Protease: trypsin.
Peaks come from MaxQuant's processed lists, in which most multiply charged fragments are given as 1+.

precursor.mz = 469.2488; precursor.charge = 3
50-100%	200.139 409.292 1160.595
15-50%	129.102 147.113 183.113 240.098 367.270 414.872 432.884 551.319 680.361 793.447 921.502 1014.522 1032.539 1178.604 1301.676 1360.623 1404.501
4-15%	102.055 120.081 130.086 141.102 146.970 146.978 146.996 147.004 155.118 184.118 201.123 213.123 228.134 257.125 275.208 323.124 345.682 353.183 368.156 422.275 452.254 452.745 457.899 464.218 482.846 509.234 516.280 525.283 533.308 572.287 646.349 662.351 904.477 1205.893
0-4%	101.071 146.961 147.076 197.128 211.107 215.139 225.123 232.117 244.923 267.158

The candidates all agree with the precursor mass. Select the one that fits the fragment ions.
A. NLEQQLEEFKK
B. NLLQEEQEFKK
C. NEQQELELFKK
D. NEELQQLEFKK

Answer: A

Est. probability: 99%
Fragment matches: 101.071: Imm-Q, 102.055: Imm-E, 120.081: Imm-F, 129.102: y(1)-H2O, 130.086: y(1)-NH3, 147.113: y(1), 200.139: a(2), 211.107: b(2)-NH3, 228.134: b(2), 257.125: internal QQ, 267.158: y(4)-H2O++, 275.208: y(2), 422.275: y(3), 452.254: y(7)-H2O++, 452.745: y(7)-NH3++, 516.280: y(8)-H2O++, 525.283: y(8)++, 533.308: y(4)-H2O, 551.319: y(4), 646.349: y(10)++, 662.351: y(5)-H2O, 680.361: y(5), 793.447: y(6), 904.477: y(7)-NH3, 921.502: y(7), 1032.539: y(8)-NH3, 1160.595: y(9)-H2O, 1178.604: y(9)